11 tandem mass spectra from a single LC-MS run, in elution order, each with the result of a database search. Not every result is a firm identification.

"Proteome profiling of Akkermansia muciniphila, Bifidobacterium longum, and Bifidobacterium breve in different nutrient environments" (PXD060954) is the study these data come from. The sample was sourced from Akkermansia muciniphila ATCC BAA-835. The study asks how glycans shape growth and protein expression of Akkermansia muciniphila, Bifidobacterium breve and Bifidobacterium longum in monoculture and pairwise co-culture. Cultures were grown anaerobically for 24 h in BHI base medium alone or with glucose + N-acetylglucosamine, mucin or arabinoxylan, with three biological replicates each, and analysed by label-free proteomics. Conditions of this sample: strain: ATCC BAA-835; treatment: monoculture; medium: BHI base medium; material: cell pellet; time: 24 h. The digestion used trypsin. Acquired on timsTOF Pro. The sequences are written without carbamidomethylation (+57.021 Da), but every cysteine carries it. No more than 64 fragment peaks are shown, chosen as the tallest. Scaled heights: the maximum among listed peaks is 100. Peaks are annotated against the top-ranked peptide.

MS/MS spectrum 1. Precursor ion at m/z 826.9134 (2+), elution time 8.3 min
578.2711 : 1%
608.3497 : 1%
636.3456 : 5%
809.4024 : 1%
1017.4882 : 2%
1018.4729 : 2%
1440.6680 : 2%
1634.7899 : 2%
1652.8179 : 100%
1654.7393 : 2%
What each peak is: 1017.49 = y11, 1440.67 = y15, 636.35 = b6, 608.35 = a6, 1652.82 = parent
Possible sequences:
  LVNATHPGESEASGGVK - 60%

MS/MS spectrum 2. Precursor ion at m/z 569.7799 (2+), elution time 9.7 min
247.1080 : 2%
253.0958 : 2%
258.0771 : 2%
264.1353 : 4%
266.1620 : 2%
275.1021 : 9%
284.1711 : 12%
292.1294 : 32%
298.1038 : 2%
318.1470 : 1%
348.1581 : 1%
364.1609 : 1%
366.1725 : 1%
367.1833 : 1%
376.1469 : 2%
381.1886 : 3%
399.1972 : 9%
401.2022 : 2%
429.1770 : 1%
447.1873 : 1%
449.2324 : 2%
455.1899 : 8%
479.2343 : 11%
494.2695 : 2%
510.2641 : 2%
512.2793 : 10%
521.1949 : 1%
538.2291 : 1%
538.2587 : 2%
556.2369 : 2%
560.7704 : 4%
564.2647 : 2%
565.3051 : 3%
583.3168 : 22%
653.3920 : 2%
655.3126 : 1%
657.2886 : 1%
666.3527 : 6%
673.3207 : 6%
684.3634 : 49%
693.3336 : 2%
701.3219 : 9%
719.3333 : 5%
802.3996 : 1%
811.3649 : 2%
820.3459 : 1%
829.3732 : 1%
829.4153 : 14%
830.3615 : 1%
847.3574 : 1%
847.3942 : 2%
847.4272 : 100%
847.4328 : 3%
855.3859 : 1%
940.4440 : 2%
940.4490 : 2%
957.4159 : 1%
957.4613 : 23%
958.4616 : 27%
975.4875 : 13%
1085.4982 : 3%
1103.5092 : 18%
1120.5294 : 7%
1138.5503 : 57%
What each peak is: 284.17 = y2, 399.20 = y3, 512.28 = y4, 583.32 = y5, 684.36 = y6, 847.43 = y7, 975.49 = y8, 292.13 = b2, 455.19 = b3, 556.24 = b4, 855.39 = b7, 266.16 = y2-18, 381.19 = y3-18, 494.27 = y4-18, 565.31 = y5-18, 666.35 = y6-18, 829.42 = y7-18, 958.46 = y8-17, 479.23 = y8-18^2, 275.10 = b2-17, 538.23 = b4-18, 264.14 = a2, 560.77 = parent-18^2, 1138.55 = parent, 401.20 = internal TALD
Possible sequences:
  YQYTALDHK - 99%

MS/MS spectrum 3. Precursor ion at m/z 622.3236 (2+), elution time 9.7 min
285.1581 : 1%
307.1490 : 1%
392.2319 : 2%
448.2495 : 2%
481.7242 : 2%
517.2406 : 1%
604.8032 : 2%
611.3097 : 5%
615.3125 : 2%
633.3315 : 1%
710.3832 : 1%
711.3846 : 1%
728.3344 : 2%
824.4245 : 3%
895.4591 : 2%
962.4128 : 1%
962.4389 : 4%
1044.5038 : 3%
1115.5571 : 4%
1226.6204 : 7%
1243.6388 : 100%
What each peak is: 448.25 = y4, 611.31 = y5, 710.38 = y6, 824.42 = y7, 1044.50 = y9, 1115.56 = y10, 633.33 = b6, 895.46 = b8, 517.24 = b5-17, 615.31 = b6-18, 1243.64 = parent
Possible sequences:
  KAGYNVYVSSR - 99%

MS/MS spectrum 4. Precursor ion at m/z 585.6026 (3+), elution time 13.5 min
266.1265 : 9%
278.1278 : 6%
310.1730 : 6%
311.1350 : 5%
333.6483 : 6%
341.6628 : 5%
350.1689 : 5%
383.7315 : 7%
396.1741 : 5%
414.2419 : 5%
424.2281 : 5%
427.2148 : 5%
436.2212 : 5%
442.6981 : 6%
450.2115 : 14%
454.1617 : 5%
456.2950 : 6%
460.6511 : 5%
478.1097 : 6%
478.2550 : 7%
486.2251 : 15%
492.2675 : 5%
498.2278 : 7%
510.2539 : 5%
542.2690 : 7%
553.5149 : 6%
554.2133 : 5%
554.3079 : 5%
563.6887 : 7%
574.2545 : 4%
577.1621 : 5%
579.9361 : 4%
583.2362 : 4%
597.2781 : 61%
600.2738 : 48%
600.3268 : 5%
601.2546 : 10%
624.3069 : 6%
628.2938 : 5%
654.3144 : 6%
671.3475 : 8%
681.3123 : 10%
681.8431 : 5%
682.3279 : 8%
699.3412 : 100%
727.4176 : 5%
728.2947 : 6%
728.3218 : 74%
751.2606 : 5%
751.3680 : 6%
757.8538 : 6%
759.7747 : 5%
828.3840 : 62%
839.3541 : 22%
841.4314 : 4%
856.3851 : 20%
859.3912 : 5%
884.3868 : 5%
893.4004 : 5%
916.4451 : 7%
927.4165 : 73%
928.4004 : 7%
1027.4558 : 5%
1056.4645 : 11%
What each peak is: 510.25 = y4, 597.28 = y5, 728.32 = y6, 856.39 = y7, 927.42 = y8, 1056.46 = y9, 486.23 = b5, 600.27 = b6, 699.34 = b7, 350.17 = b7^2, 828.38 = b8, 450.21 = b9^2, 1027.46 = b10, 839.35 = y7-17, 583.24 = b6-17, 682.33 = b7-17, 341.66 = b7-17^2, 671.35 = a7, 579.94 = parent-17^3
Possible sequences:
  KGQGDNVEAQMSDFTK - 99%

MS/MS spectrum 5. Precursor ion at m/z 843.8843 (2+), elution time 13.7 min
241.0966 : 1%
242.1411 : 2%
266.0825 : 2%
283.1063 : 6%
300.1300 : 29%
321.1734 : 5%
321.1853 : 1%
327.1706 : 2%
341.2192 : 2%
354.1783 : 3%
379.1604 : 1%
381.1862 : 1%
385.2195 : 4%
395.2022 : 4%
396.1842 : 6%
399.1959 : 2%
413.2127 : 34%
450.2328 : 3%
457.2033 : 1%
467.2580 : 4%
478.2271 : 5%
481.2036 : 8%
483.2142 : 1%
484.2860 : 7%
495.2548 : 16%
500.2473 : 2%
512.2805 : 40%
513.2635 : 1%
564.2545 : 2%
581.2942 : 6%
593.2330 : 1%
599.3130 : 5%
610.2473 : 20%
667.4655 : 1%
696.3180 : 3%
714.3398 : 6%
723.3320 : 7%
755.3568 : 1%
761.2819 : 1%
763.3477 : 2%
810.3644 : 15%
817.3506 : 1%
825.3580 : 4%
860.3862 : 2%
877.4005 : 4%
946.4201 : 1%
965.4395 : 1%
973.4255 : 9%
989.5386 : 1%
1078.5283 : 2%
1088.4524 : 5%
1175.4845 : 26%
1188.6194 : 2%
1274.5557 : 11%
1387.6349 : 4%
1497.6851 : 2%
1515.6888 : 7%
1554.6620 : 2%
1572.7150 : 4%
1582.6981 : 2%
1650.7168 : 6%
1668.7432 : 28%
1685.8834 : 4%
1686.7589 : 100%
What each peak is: 321.17 = y3, 481.20 = y4, 610.25 = y5, 723.33 = y6, 810.36 = y7, 973.43 = y8, 1088.45 = y9, 1175.48 = y10, 1274.56 = y11, 1387.63 = y12, 1515.69 = y13, 1572.72 = y14, 300.13 = b3, 413.21 = b4, 512.28 = b5, 599.31 = b6, 714.34 = b7, 877.40 = b8, 1497.69 = y13-18, 283.11 = b3-17, 395.20 = b4-18, 396.18 = b4-17, 495.25 = b5-17, 946.42 = b9-18, 385.22 = a4, 484.29 = a5, 1686.76 = parent, 341.22 = internal QLV
Possible sequences:
  NGQLVSDYSIECSSK - 99%

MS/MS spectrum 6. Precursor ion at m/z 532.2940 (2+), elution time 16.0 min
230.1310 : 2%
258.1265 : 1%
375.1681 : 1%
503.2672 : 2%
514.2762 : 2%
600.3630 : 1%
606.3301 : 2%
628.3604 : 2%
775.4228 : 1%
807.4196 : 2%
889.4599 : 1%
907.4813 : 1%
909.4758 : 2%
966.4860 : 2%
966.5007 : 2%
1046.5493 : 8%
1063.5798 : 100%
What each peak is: 606.33 = y5, 907.48 = y8, 628.36 = b6, 775.42 = b7, 889.46 = b8, 600.36 = a6, 1063.58 = parent
Possible sequences:
  RGMIGIFNR - 90%

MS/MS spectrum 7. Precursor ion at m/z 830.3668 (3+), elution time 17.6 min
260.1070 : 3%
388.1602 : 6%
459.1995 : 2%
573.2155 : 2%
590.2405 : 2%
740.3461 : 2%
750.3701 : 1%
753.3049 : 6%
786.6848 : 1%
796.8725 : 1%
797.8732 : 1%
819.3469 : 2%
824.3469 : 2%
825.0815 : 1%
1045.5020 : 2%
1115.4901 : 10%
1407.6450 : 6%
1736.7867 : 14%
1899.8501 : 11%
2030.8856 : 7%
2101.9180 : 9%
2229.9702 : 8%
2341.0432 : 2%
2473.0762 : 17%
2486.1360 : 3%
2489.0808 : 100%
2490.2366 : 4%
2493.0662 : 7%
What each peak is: 750.37 = y6, 1407.65 = y12, 796.87 = y14^2, 1736.79 = y16, 1899.85 = y17, 2030.89 = y18, 2101.92 = y19, 2229.97 = y20, 1115.49 = y20^2, 786.68 = y21^3, 260.11 = b2, 388.16 = b3, 459.20 = b4, 590.24 = b5, 753.30 = b6, 2341.04 = y21-17, 573.22 = b5-17, 824.35 = parent-18^3, 2489.08 = parent
Possible sequences:
  MQQAMYSGNAPADMDKFVEEAR - 90%

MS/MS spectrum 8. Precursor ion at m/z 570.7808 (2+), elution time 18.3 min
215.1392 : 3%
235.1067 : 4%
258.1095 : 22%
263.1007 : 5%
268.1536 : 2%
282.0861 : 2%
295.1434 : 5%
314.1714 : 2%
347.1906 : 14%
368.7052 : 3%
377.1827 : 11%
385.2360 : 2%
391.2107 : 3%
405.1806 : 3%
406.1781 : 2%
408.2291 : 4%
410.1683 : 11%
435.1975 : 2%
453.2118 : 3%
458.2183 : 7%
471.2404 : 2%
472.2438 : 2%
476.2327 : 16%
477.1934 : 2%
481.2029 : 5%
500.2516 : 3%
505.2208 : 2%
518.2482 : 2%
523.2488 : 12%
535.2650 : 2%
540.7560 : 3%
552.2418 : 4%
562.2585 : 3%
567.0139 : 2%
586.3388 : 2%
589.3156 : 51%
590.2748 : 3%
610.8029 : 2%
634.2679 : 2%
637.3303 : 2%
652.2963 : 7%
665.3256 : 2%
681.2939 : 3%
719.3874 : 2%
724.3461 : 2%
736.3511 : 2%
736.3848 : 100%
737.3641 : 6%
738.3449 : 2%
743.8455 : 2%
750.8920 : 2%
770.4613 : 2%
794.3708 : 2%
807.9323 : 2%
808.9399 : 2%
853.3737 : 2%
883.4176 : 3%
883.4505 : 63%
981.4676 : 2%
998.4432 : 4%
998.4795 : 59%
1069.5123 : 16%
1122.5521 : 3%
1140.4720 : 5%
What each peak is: 347.19 = y3, 476.23 = y4, 589.32 = y5, 736.38 = y6, 883.45 = y7, 998.48 = y8, 1069.51 = y9, 535.27 = y9^2, 258.11 = b3, 552.24 = b5, 665.33 = b6, 794.37 = b7, 458.22 = y4-18, 637.33 = a6, 235.11 = internal DF-28, 263.10 = internal DF, 295.14 = internal FF, 314.17 = internal LEA, 408.23 = internal FFL, 410.17 = internal DFF, 481.20 = internal ADFF, 523.25 = internal DFFL
Possible sequences:
  AADFFLEAEK - 99%

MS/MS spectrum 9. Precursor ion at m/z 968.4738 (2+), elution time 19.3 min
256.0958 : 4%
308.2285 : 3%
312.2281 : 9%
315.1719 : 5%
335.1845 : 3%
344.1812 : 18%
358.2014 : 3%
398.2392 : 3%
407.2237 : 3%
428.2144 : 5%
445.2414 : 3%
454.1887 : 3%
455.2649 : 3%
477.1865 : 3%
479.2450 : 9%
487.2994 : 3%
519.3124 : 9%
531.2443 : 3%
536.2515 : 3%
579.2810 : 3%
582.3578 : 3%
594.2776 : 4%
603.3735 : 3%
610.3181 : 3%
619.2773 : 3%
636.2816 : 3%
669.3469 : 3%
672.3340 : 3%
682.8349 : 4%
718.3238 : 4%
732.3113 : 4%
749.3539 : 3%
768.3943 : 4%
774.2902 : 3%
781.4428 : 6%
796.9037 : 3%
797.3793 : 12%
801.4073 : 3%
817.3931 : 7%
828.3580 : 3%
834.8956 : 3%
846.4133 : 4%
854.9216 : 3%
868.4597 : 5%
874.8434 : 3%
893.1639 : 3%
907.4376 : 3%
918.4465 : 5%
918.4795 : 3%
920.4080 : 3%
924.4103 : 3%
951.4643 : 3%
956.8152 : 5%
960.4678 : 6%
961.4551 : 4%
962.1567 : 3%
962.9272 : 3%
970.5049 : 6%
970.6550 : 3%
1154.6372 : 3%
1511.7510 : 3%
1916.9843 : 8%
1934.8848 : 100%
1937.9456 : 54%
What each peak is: 519.31 = y5, 781.44 = y7, 344.18 = b3, 594.28 = b5
Possible sequences:
  TELYSSCNLSYVLATSK - 90%

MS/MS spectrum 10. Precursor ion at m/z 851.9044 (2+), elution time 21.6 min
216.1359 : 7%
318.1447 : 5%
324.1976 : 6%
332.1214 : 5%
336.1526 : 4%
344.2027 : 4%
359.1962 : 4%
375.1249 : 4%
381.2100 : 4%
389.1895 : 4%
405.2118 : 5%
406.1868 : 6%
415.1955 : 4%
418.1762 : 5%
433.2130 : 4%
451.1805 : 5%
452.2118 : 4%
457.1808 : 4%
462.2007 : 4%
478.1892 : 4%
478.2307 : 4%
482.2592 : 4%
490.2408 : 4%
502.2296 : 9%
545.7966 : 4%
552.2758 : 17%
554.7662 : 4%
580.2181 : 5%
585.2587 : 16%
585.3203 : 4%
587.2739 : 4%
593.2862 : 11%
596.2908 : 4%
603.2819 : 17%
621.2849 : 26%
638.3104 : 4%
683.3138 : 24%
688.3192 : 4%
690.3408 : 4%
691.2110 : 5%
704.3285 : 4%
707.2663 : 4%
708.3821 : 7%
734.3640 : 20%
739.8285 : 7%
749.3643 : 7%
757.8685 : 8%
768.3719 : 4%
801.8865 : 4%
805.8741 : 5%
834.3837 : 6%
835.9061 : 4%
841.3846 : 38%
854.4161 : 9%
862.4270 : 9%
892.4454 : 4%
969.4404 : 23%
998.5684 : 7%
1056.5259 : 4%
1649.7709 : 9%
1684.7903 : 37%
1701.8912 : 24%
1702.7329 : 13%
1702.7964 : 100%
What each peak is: 381.21 = y3, 552.28 = y5, 683.31 = y6, 841.38 = y8, 969.44 = y9, 757.87 = y14^2, 336.15 = b3, 451.18 = b4, 621.28 = b6, 734.36 = b7, 862.43 = b8, 478.23 = y4-17, 318.14 = b3-18, 593.29 = a6, 1702.80 = parent, 418.18 = internal QGTM
Possible sequences:
  TSFDGLLQGTMGNSFK - 99%

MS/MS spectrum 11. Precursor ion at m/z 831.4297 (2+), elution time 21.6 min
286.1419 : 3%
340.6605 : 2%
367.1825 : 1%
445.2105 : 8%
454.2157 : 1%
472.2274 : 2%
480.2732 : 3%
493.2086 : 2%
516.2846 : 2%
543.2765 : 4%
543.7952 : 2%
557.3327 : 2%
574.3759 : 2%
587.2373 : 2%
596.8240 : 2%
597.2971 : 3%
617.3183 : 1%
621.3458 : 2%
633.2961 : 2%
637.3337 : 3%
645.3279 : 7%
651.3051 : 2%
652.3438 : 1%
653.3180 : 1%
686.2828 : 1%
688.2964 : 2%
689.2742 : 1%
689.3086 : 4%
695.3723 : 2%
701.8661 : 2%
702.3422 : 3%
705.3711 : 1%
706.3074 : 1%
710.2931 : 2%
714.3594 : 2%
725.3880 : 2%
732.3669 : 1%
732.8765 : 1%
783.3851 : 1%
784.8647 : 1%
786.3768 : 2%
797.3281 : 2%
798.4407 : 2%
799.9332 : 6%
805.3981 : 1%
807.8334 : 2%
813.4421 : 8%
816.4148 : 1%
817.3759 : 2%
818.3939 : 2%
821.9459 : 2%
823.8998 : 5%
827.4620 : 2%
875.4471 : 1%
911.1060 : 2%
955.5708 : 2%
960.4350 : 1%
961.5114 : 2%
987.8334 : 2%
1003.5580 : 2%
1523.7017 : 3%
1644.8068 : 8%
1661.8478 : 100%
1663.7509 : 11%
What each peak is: 813.44 = y7, 445.21 = b4, 645.33 = b6, 702.34 = b7, 960.44 = b9-18, 1661.85 = parent
Possible sequences:
  TPM[Oxidation]VVTGFEAPDLLR - 90%